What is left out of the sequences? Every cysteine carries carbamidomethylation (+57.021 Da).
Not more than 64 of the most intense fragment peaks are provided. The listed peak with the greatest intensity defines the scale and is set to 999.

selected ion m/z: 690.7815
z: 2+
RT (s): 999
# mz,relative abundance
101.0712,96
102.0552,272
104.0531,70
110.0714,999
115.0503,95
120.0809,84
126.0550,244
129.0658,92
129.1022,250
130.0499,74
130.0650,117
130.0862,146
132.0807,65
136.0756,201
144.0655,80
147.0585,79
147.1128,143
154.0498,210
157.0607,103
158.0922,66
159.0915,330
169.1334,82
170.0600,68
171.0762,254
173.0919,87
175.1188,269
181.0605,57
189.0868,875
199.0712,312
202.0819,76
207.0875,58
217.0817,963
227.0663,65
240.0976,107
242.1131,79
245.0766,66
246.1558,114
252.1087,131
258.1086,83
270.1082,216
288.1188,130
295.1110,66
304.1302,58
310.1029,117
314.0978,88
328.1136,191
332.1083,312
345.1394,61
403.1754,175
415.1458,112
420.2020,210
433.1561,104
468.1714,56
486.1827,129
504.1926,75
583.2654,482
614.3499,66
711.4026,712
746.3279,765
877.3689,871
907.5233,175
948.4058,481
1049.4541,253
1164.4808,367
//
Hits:
1. SEDTAMYFCTR | confident, 99%
PTMs: only the fixed ones | Formula: C57H85N15O21S2 | Precursor error: -0.1 ppm | Explained intensity: 57% | Backbone bonds with an ion: 7 of 10 | Measured neutral mass: 1379.548 Da | Residues whose order the peaks leave open: S1-E2, F8-T10
Assignments: 217.0817 b2, 189.0868 a2, 877.3689 y6, 746.3279 y5, 583.2654 y4, 948.4058 y7, 1164.4808 y9, 199.0712 b2-18, 332.1083 b3, 102.0552 E immonium, 175.1188 y1, 1049.4541 y8, 270.1082 DTA-18 internal, 136.0756 Y immonium, 288.1188 DTA internal, 486.1827 b5-18, 415.1458 b4-18, 433.1561 b4, 314.0978 b3-18, 173.0919 TA internal, 120.0809 F immonium, 504.1926 b5, 104.0531 M immonium, 295.1110 MY internal, 245.0766 ED internal, 158.0922 y1-17, 227.0663 ED-18 internal, 304.1302 TAM internal

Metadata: The proteins were cleaved with trypsin. Which instrument? Q Exactive.